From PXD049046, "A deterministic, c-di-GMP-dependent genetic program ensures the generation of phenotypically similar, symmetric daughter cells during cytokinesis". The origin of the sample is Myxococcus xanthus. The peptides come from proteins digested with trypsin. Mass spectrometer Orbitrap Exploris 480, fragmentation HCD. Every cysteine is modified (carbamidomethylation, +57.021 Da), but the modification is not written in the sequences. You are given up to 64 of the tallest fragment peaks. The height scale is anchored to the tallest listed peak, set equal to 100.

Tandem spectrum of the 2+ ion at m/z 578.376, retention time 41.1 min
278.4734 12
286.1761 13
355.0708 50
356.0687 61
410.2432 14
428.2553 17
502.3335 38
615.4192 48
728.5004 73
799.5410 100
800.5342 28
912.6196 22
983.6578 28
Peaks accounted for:
286.1761 int TAL
410.2432 b5-H2O
428.2553 b5
502.3335 y4
615.4192 y5
728.5004 y6
799.5410 y7
912.6196 y8
983.6578 y9
Candidate sequences:
1. ATALALLTLLR (0.99)
Mods: none; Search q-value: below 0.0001; Protein: VWA domain-containing protein (BHS09_03920, A0AAE6FW64); Location: 742-752; Species: Myxococcus xanthus; Observed mass: 1154.737 Da; Residues the ladder does not order: A1-T2, T8-R11